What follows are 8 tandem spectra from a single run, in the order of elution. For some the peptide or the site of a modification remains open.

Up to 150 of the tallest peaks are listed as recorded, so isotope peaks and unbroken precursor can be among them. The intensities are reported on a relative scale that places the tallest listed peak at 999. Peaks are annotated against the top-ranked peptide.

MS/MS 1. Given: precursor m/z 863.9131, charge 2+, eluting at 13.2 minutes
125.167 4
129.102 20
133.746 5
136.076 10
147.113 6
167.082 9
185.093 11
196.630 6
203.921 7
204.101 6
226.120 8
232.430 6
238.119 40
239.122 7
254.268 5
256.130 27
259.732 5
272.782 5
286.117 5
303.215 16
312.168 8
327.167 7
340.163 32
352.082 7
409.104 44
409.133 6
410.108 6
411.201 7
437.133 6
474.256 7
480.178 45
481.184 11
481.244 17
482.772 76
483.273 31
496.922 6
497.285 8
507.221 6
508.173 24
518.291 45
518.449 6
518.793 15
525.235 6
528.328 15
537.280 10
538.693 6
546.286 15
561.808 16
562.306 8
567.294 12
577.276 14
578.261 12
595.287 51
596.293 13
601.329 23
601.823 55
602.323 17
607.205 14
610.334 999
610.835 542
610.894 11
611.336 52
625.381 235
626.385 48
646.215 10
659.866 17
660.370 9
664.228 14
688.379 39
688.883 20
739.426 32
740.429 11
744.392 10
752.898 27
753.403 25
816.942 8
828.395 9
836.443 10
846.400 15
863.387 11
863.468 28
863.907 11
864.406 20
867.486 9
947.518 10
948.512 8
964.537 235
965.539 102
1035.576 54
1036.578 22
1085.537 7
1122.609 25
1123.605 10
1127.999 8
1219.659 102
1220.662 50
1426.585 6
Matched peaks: 610.334 (y11^2) | 610.835 (y11^2+i) | 625.381 (y5) | 964.537 (y8) | 965.539 (y8+i) | 1219.659 (y11) | 482.772 (y8^2) | 601.823 (y11-NH3^2) | 1035.576 (y9) | 611.336 (y11^2+2i) | 595.287 (internal-PSAPQN) | 1220.662 (y11+i) | 626.385 (y5+i) | 480.178 (a5) | 518.291 (y9^2) | 409.104 (b4) | 238.119 (internal-PSA-H2O) | 688.379 (y13^2) | 739.426 (y6) | 340.163 (internal-PQN) | 483.273 (y8^2+i) | 256.130 (internal-PSA) | 752.898 (y14^2) | 753.403 (y14^2+i) | 1122.609 (y10) | 508.173 (b5) | 601.329 (y11-H2O^2) | 1036.578 (y9+i) | 129.102 (y1-H2O) | 688.883 (y13^2+i) | 659.866 (y12^2) | 481.244 (internal-PSAPQ) | 602.323 (y11-NH3^2+i) | 303.215 (y2) | 561.808 (y10^2) | 528.328 (y4) | 518.793 (y9^2+i) | 596.293 (internal-PSAPQN+i) | 740.429 (y6+i) | 185.093 (internal-PS) | 481.184 (a5+i) | 744.392 (y14-NH3^2) | 1123.605 (y10+i) | 947.518 (y8-NH3) | 828.395 (y15^2) | 660.370 (y12^2+i) | 867.486 (y7) | 167.082 (internal-PS-H2O) | 226.120 (internal-PQ) | 562.306 (y10^2+i) | 411.201 (internal-APQN) | 239.122 (internal-PSA-H2O+i) | 474.256 (y8-NH3^2) | 352.082 (b3) | 437.133 (internal-C(triox)EGV) | 410.108 (b4+i) | 147.113 (y1)
Candidate sequences: {"AC(triox)EGVPSAPQNPPQRK": "highly likely"}
Elemental formula: C70H115N23O26S; Matched intensity: 90%; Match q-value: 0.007; Species: Homo sapiens; Residues the ladder does not order: P13-Q14

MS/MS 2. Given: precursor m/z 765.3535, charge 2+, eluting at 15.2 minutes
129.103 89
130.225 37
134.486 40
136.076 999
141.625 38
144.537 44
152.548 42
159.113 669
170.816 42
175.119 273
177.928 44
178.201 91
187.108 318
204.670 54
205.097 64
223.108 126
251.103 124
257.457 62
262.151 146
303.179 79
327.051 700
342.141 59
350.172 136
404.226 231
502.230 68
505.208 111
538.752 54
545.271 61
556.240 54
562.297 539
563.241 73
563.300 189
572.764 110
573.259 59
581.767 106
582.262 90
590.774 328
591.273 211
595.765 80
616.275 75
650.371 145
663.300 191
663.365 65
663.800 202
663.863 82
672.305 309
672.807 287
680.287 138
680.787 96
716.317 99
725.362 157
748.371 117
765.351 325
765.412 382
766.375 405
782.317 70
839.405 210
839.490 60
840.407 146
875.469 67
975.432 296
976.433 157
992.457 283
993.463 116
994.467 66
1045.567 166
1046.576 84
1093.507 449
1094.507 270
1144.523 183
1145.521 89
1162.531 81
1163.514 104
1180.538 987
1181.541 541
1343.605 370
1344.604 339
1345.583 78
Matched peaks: 136.076 (Y immonium) | 1180.538 (y10) | 159.113 (a2) | 1181.541 (y10+i) | 562.297 (y5) | 1093.507 (y9) | 1343.605 (y11) | 1344.604 (y11+i) | 590.774 (y10^2) | 765.351 (precursor^2) | 187.108 (b2) | 672.305 (y11^2) | 975.432 (y8-NH3) | 672.807 (y11^2+i) | 992.457 (y8) | 175.119 (y1) | 1094.507 (y9+i) | 404.226 (y3) | 591.273 (y10^2+i) | 839.405 (y7) | 663.800 (y11-H2O^2+i) | 663.300 (y11-H2O^2) | 563.300 (y5+i) | 725.362 (y6) | 976.433 (y8-NH3+i) | 840.407 (y7+i) | 350.172 (b3) | 223.108 (internal-YS-CO) | 251.103 (internal-YS) | 993.463 (y8+i) | 505.208 (internal-YSTH(ox)) | 581.767 (y10-H2O^2) | 1163.514 (y10-NH3) | 1162.531 (y10-H2O) | 303.179 (y2) | 994.467 (y8+2i) | 545.271 (y5-NH3) | 342.141 (internal-STH(ox))
Candidate sequences: {"SVYSTH(ox)NYGTTQR": "highly likely"}
Elemental formula: C64H96N20O24; Matched intensity: 70%; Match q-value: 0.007; Species: Homo sapiens; Residues the ladder does not order: S1-V2, G9-T10

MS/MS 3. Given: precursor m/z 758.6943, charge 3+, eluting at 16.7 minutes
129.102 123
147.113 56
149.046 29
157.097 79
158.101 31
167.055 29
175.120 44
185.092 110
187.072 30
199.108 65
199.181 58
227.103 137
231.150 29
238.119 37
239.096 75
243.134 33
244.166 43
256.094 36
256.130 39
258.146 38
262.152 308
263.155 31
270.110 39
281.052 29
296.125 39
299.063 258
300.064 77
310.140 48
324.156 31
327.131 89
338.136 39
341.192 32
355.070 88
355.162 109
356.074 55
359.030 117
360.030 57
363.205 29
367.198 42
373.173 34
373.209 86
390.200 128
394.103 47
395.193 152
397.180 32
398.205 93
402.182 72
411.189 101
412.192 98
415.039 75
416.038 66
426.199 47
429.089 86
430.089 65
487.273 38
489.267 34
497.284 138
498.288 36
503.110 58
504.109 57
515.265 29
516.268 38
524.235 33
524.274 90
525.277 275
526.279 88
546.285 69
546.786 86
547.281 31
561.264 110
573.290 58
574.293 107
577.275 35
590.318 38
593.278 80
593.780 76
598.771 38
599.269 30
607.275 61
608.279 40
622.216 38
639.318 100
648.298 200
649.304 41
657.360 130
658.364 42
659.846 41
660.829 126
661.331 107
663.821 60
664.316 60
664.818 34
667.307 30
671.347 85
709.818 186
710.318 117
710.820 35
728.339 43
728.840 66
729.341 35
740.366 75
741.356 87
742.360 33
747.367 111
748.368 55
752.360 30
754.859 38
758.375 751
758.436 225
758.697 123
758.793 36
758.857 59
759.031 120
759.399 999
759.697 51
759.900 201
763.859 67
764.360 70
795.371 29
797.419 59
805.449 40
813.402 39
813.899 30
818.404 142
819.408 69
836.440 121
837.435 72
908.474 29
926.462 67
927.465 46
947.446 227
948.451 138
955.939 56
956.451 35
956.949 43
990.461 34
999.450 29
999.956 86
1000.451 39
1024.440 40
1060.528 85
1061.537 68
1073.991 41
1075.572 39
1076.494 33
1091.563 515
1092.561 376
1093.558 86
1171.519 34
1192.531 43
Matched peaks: 262.152 (y2) | 947.446 (y9) | 648.298 (y6) | 818.404 (y8) | 948.451 (y9+i) | 747.367 (y7) | 561.264 (y5) | 999.956 (y19^2+i) | 1060.528 (y10) | 764.360 (b14^2+i) | 819.408 (y8+i) | 1061.537 (y10+i) | 763.859 (b14^2) | 728.840 (b13^2+i) | 607.275 (b11^2) | 663.821 (b12^2) | 955.939 (y18^2) | 748.368 (y7+i) | 175.120 (y1) | 728.339 (b13^2) | 649.304 (y6+i) | 813.402 (b15^2) | 1000.451 (y19^2+2i) | 258.146 (internal-AVS) | 754.859 (b14-H2O^2) | 729.341 (b13^2+2i) | 990.461 (y19-H2O^2) | 1076.494 (b10) | 263.155 (y2+i) | 752.360 (precursor-H2O^3) | 813.899 (b15^2+i) | 363.205 (b3) | 795.371 (y15^2) | 999.450 (y19^2)
Candidate sequences: {"KFSPSHSSMSHLEAVSPSDSR picked at isotope +1": "almost certain"}
Elemental formula: C95H149N29O34S; Matched intensity: 19%; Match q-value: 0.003; Species: Homo sapiens; Residues the ladder does not order: K1-F2, P4-H6, S7-S10, P17-D19

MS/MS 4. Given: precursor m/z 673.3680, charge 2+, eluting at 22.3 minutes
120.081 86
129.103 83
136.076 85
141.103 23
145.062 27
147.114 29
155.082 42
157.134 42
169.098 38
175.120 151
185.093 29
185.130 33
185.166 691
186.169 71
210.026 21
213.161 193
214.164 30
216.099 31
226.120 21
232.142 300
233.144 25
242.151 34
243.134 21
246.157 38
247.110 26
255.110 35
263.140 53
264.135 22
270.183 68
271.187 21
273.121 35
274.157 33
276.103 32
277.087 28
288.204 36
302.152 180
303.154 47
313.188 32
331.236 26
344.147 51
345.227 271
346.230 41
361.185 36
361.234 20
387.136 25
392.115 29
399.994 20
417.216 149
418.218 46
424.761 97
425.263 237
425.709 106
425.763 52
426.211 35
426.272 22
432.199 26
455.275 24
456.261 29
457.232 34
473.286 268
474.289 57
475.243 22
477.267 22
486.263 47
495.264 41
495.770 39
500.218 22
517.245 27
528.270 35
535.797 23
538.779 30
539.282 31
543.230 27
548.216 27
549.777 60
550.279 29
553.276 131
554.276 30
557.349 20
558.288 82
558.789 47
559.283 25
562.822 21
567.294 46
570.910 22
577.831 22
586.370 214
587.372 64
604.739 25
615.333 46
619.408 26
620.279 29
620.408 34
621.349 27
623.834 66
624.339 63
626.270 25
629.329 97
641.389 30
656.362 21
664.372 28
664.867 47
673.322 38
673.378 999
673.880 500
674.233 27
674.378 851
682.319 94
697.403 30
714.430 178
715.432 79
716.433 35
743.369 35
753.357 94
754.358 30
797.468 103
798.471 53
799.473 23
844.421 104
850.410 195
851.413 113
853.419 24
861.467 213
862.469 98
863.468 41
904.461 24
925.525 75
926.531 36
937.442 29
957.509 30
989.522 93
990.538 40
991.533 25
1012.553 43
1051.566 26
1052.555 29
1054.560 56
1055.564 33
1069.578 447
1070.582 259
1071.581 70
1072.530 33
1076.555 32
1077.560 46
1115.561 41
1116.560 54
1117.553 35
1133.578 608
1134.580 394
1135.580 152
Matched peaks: 185.166 (a2) | 1133.578 (y10) | 1069.578 (y10-CH4SO) | 1134.580 (y10+i) | 232.142 (y2) | 345.227 (y3) | 473.286 (y4) | 1070.582 (y10-CH4SO+i) | 586.370 (y5) | 861.467 (y7) | 213.161 (b2) | 714.430 (y6) | 1135.580 (y10+2i) | 175.120 (y1) | 797.468 (y7-CH4SO) | 862.469 (y7+i) | 989.522 (y8) | 558.288 (y10-H2O^2) | 715.432 (y6+i) | 925.525 (y8-CH4SO) | 186.169 (a2+i) | 1071.581 (y10-CH4SO+2i) | 270.183 (b3) | 623.834 (y11^2) | 587.372 (y5+i) | 624.339 (y11^2+i) | 474.289 (y4+i) | 1116.560 (y10-NH3) | 798.471 (y7-CH4SO+i) | 558.789 (y10-H2O^2+i) | 567.294 (y10^2) | 1012.553 (y9-CH4SO) | 346.230 (y3+i) | 1115.561 (y10-H2O) | 863.468 (y7+2i) | 495.264 (y8^2) | 495.770 (y8^2+i) | 926.531 (y8-CH4SO+i) | 273.121 (internal-GSQ) | 716.433 (y6+2i) | 255.110 (internal-GSQ-H2O) | 242.151 (internal-QL) | 276.103 (internal-QM(ox)) | 1076.555 (y9) | 539.282 (y9^2+i) | 216.099 (internal-SQ) | 214.164 (b2+i) | 538.779 (y9^2) | 697.403 (y6-NH3) | 456.261 (y4-NH3) | 145.062 (internal-GS) | 517.245 (internal-QM(ox)QL) | 233.144 (y2+i) | 455.275 (y4-H2O) | 799.473 (y7-CH4SO+2i) | 271.187 (b3+i)
Candidate sequences: {"VIGSQM(ox)QLQLGR": "almost certain"}
Elemental formula: C56H100N18O18S; Matched intensity: 49%; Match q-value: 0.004; Species: Homo sapiens; Cleavage: one end was not made by the enzyme; Residues the ladder does not order: none

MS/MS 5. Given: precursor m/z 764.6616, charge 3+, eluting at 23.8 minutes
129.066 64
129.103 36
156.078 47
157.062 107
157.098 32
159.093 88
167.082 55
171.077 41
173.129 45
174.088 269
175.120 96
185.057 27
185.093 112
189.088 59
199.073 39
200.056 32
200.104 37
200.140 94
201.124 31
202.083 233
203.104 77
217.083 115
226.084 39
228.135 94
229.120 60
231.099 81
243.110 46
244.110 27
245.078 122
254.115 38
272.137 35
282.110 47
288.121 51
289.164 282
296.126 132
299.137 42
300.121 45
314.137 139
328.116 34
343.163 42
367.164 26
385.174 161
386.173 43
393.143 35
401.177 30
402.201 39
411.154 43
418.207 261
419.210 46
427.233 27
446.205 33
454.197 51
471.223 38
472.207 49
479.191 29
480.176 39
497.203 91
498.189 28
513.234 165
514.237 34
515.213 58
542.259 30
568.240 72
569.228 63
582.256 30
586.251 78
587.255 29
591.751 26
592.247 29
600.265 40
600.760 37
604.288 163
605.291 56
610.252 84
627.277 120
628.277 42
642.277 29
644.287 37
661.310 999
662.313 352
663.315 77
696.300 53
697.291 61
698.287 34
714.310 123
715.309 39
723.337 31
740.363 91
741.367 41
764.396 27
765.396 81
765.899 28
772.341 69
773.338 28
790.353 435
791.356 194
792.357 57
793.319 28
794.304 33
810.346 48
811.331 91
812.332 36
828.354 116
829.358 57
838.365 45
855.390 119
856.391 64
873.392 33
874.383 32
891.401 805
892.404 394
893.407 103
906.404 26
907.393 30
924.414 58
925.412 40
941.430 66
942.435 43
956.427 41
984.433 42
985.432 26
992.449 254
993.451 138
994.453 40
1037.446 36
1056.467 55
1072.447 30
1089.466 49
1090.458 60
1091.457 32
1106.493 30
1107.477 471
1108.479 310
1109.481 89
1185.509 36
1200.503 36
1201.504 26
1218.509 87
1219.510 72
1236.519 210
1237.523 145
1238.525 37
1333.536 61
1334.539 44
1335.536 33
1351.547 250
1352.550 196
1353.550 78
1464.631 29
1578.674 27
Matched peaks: 661.310 (y5) | 891.401 (y7) | 1107.477 (y9) | 790.353 (y6) | 892.404 (y7+i) | 662.313 (y5+i) | 1108.479 (y9+i) | 289.164 (y2) | 174.088 (a2) | 418.207 (y3) | 992.449 (y8) | 1351.547 (y11) | 202.083 (b2) | 1236.519 (y10) | 1352.550 (y11+i) | 791.356 (y6+i) | 513.234 (internal-PSEAQ) | 604.288 (y4) | 385.174 (internal-PSEA) | 1237.523 (y10+i) | 314.137 (internal-PSE) | 993.451 (y8+i) | 296.126 (internal-PSE-H2O) | 714.310 (b7) | 245.078 (internal-DE) | 627.277 (internal-PSEAQN) | 828.354 (b8) | 217.083 (internal-SE) | 185.093 (internal-SP) | 893.407 (y7+2i) | 175.120 (y1) | 228.135 (internal-NL) | 200.140 (internal-NL-CO) | 497.203 (b5-H2O) | 811.331 (b8-NH3) | 1109.481 (y9+2i) | 159.093 (W immonium) | 1218.509 (y10-H2O) | 610.252 (y10-NH3^2) | 231.099 (internal-TE) | 586.251 (b6) | 1353.550 (y11+2i) | 663.315 (y5+2i) | 203.104 (internal-TT) | 568.240 (b6-H2O) | 1219.510 (y10-H2O+i) | 772.341 (y6-H2O) | 941.430 (b9) | 569.228 (b6-NH3) | 1333.536 (y11-H2O) | 229.120 (internal-LD) | 1090.458 (y9-NH3) | 189.088 (internal-SE-CO) | 924.414 (b9-NH3) | 515.213 (b5) | 829.358 (b8+i) | 792.357 (y6+2i) | 605.291 (y4+i) | 1056.467 (b10) | 167.082 (internal-SP-H2O) | 696.300 (b7-H2O) | 288.121 (internal-SEA) | 1089.466 (y19^2) | 472.207 (internal-NLDE) | 810.346 (b8-H2O) | 282.110 (b3-NH3) | 243.110 (internal-QN) | 419.210 (y3+i) | 1334.539 (y11-H2O+i) | 942.435 (b9+i) | 628.277 (internal-PSEAQN+i) | 343.163 (internal-NLD) | 299.137 (b3) | 925.412 (b9-NH3+i) | 994.453 (y8+2i) | 199.073 (internal-SE-H2O) | 715.309 (b7+i) | 471.223 (internal-QNLD) | 1238.525 (y10+2i) | 200.104 (internal-AQ) | 644.287 (y5-NH3) | 812.332 (b8-NH3+i) | 1185.509 (b11) | 1037.446 (y18-NH3^2) | 272.137 (y2-NH3) | 514.237 (internal-PSEAQ+i) | 446.205 (y7^2) | 873.392 (y7-H2O) | 1335.536 (y11-H2O+2i) | 157.098 (internal-SP-CO) | 874.383 (y7-NH3) | 1091.457 (y9-NH3+i) | 201.124 (internal-LD-CO) | 401.177 (y3-NH3) | 587.255 (b6+i) | 1464.631 (y12) | 773.338 (y6-H2O+i) | 498.189 (b5-NH3) | 1578.674 (y13) | 427.233 (internal-AQNL) | 185.057 (b2-NH3) | 244.110 (internal-GW)
Candidate sequences: {"NSPSEAQNLDEN(deam)TTEGWENR": "almost certain"}
Elemental formula: C92H138N28O41; Matched intensity: 85%; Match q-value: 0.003; Species: Homo sapiens; Residues the ladder does not order: S4-E5

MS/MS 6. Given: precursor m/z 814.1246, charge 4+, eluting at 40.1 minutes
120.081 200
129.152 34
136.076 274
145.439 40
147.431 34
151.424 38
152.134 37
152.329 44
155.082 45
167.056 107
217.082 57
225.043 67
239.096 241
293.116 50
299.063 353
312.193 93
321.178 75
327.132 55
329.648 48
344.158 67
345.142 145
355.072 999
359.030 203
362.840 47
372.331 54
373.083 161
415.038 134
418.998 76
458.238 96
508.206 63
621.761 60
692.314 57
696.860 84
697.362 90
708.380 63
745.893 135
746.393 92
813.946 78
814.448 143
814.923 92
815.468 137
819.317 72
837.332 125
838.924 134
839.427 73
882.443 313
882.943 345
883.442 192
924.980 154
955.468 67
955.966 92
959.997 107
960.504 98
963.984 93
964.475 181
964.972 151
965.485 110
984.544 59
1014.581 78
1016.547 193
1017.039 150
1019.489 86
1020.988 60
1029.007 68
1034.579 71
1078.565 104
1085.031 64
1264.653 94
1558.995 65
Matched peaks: 882.943 (y16^2+i) | 882.443 (y16^2) | 136.076 (Y immonium) | 120.081 (F immonium) | 883.442 (y16^2+2i) | 345.142 (b3) | 745.893 (y13^2) | 838.924 (y15^2) | 837.332 (b7) | 1078.565 (y9) | 458.238 (y4) | 963.984 (y17^2) | 746.393 (y13^2+i) | 955.966 (y17-NH3^2+i) | 1019.489 (y18-NH3^2) | 321.178 (y3) | 839.427 (y15^2+i) | 819.317 (b7-H2O) | 344.158 (internal-TNQ) | 955.468 (y17-NH3^2) | 1085.031 (y19^2) | 508.206 (b4) | 708.380 (y6) | 217.082 (b2) | 327.132 (b3-H2O)
Candidate sequences: {"TDQYEEAFTNQYSADVQNALEQHLHSSK": "highly likely"}
Elemental formula: C139H205N39O52; Matched intensity: 37%; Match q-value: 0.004; Species: Homo sapiens; Cleavage: one end was not made by the enzyme; Residues the ladder does not order: T1-D2, E5-A7, F8-T9, N10-Q11, A14-D15, V16-A19, L20-Q22, H23-L24, S26-K28

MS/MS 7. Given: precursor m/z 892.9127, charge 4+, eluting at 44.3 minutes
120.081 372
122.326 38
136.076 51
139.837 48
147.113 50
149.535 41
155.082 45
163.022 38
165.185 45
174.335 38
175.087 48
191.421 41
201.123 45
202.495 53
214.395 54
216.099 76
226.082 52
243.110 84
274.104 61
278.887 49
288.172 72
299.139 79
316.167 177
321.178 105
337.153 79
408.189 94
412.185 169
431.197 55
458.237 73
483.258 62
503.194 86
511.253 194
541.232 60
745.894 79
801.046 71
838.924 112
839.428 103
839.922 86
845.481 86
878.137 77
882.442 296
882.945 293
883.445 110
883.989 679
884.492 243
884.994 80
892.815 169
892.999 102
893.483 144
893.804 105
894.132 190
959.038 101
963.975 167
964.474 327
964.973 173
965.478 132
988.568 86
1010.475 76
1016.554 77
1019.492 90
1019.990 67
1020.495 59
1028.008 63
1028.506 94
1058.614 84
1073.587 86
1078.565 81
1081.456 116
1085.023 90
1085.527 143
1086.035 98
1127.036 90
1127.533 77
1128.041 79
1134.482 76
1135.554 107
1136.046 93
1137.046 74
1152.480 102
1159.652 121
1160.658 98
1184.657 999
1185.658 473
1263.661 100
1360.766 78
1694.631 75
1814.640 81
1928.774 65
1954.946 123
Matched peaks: 120.081 (F immonium) | 964.474 (y17^2+i) | 882.442 (y16^2) | 882.945 (y16^2+i) | 316.167 (b2) | 964.973 (y17^2+2i) | 963.975 (y17^2) | 1085.527 (y19^2+i) | 965.478 (y17^2+3i) | 1081.456 (b8) | 838.924 (y15^2) | 883.445 (y16^2+2i) | 1135.554 (y20^2) | 321.178 (y3) | 839.428 (y15^2+i) | 1152.480 (b9) | 1263.661 (y11) | 1086.035 (y19^2+2i) | 1028.506 (y18^2+i) | 1136.046 (y20^2+i) | 1085.023 (y19^2) | 1019.492 (y18-NH3^2) | 1127.036 (y20-NH3^2) | 839.922 (y15^2+2i) | 1078.565 (y9) | 745.894 (y13^2) | 1128.041 (y20-NH3^2+2i) | 1127.533 (y20-NH3^2+i) | 1134.482 (b9-H2O) | 458.237 (y4) | 288.172 (a2) | 1019.990 (y18-NH3^2+i) | 1028.008 (y18^2) | 274.104 (internal-SAD) | 1020.495 (y18-NH3^2+2i) | 136.076 (Y immonium) | 147.113 (y1)
Candidate sequences: {"LW(ox)TDQYEEAFTNQYSADVQNALEQHLHSSK": "more likely than not"}

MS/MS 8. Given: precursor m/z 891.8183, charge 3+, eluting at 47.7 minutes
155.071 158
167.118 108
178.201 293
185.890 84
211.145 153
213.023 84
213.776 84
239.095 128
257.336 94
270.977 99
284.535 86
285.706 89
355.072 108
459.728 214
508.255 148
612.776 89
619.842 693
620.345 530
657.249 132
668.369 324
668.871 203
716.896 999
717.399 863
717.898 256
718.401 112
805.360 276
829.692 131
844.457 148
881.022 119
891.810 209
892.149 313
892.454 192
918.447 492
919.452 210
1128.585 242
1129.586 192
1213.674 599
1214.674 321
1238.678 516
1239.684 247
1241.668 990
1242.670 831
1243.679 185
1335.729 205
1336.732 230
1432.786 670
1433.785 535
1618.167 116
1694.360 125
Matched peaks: 716.896 (y14^2) | 1241.668 (b11) | 717.399 (y14^2+i) | 1242.670 (b11+i) | 619.842 (y12^2) | 1432.786 (y14) | 1213.674 (a11) | 1433.785 (y14+i) | 620.345 (y12^2+i) | 1238.678 (y12) | 918.447 (b8) | 668.369 (y13^2) | 1214.674 (a11+i) | 805.360 (b7) | 717.898 (y14^2+2i) | 1239.684 (y12+i) | 1128.585 (b10) | 1336.732 (y13+i) | 459.728 (b8^2) | 919.452 (b8+i) | 1335.729 (y13) | 668.871 (y13^2+i) | 1129.586 (b10+i) | 1243.679 (b11+2i) | 211.145 (internal-LP) | 508.255 (b9^2) | 844.457 (y8) | 718.401 (y14^2+3i)
Candidate sequences: {"RNPNATELPLLPPPPSLPTIGAETR with a sodium ion in place of a proton (+21.982 Da); the site is not settled": "about even"}

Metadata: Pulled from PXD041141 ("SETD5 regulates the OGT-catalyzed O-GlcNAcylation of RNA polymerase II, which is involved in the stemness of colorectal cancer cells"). The sample material stems from Homo sapiens. The sample: strain: HEK293T; material: cells, anti-FLAG immunoprecipitate (SETD5 gel band); genotype: Flag-SETD5 and OGT overexpression; treatment: Thiamet-G (OGA inhibitor); extract: anti-FLAG immunoprecipitation, in-gel tryptic digest. Proteins were subjected to digestion with trypsin. The fragmentation method was HCD, and the measurements were made on Orbitrap Fusion Lumos.